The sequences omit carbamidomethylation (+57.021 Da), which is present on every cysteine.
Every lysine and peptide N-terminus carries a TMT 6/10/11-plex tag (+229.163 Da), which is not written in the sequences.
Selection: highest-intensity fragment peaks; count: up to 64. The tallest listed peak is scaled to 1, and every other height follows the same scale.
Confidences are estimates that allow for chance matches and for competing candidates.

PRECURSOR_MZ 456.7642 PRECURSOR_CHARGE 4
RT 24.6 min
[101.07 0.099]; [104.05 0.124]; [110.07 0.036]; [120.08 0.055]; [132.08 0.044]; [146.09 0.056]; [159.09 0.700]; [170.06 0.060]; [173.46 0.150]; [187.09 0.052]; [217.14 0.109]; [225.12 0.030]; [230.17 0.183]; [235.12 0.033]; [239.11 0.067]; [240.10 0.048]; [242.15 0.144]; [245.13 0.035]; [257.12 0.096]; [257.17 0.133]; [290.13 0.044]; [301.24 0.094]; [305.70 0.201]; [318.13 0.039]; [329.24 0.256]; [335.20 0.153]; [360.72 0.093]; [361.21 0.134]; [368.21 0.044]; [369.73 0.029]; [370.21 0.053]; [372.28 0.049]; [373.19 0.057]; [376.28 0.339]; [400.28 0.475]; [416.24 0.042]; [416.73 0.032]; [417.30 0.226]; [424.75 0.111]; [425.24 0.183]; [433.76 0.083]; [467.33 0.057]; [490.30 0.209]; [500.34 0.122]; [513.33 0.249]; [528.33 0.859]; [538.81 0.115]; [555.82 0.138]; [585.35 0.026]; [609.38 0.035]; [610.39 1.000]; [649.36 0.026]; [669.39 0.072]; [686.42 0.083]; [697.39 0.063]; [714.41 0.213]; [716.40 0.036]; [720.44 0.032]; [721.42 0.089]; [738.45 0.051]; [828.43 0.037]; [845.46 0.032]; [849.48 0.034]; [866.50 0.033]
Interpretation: VAQWMIQQPHK (0.99)
PTMs: only the fixed ones
Calculated mass: 1823.0282 Da
Precursor mass error: -0.3 ppm
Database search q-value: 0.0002
Protein: Adenosine kinase (ADK, P55263)
Location: 89-99
Taxon: Homo sapiens
Ion assignments: [(376.28, "y1"), (513.33, "y2"), (257.17, "y2^2"), (610.39, "y3"), (305.70, "y3^2"), (738.45, "y4"), (369.73, "y4^2"), (866.50, "y5"), (433.76, "y5^2"), (490.30, "y6^2"), (555.82, "y7^2"), (329.24, "b1"), (400.28, "b2"), (528.33, "b3"), (714.41, "b4"), (845.46, "b5"), (720.44, "y4-H2O"), (721.42, "y4-NH3"), (361.21, "y4-NH3^2"), (849.48, "y5-NH3"), (425.24, "y5-NH3^2"), (697.39, "b4-NH3"), (828.43, "b5-NH3"), (301.24, "a1"), (372.28, "a2"), (500.34, "a3"), (686.42, "a4"), (217.14, "int(MI-CO)"), (235.12, "int(PH)"), (242.15, "int(IQ)"), (245.13, "int(MI)"), (257.12, "int(QQ)"), (290.13, "int(WM-CO)"), (318.13, "int(WM)"), (370.21, "int(IQQ)"), (373.19, "int(MIQ)"), (101.07, "Q immonium"), (104.05, "M immonium"), (110.07, "H immonium"), (159.09, "W immonium"), (230.17, "cleaved tag")]

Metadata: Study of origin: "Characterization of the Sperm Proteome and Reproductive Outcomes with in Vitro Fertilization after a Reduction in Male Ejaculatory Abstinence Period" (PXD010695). The sample was taken from Homo sapiens. Sample conditions: material: sperm from semen; clinical group: normal. Proteins were digested with trypsin. The measurements used Orbitrap Fusion as the mass spectrometer and HCD for fragmentation.